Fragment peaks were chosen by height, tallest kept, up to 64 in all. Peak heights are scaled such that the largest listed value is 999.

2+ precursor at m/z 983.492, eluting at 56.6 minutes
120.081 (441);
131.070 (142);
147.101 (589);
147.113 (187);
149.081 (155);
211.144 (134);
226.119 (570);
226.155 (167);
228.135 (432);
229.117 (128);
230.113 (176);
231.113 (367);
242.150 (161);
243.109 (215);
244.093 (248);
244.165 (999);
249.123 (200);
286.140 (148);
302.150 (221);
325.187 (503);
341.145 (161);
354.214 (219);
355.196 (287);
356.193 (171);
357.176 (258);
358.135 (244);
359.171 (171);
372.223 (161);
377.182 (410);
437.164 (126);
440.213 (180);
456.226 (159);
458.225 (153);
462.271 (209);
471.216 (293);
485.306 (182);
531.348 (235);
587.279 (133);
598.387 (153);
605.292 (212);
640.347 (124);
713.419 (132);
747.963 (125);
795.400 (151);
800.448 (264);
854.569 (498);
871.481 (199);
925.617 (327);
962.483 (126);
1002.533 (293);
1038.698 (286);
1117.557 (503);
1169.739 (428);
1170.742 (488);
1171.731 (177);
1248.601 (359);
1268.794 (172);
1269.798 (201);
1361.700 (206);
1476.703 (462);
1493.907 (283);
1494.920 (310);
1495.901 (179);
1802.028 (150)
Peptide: FTAGIDLMDMASDILQPK
Conf.: very strong
Other contenders: nothing close
Modifications: none
Calculated mass: 1964.9587 Da
Matched intensity: 45%
Bond coverage: 15 of 17
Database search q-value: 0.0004
Observed mass: 1964.969 Da
Order not shown by the fragments: F1-T2, A3-G4
Explained peaks: 120.081 = immonium F, 147.113 = y1, 226.155 = y2-H2O, 230.113 = int(TAG), 231.113 = b2-H2O, 242.150 = int(AGI), 244.165 = y2, 249.123 = b2, 286.140 = int(GID), 302.150 = b3-H2O, 354.214 = y3-H2O, 355.196 = y3-NH3, 357.176 = int(AGID), 359.171 = b4-H2O, 372.223 = y3, 377.182 = b4, 485.306 = y4, 587.279 = b6-H2O, 598.387 = y5, 605.292 = b6, 713.419 = y6, 795.400 = y14++, 800.448 = y7, 871.481 = y8, 1002.533 = y9, 1117.557 = y10, 1248.601 = y11, 1476.703 = y13

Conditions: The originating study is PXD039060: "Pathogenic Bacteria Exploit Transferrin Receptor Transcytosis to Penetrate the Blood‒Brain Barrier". Sampled organism(s): Homo sapiens. Sample details: strain: HBMEC (human brain microvascular endothelial cells). Digestion protease: trypsin. Acquisition details: instrument Q Exactive HF, fragmentation HCD.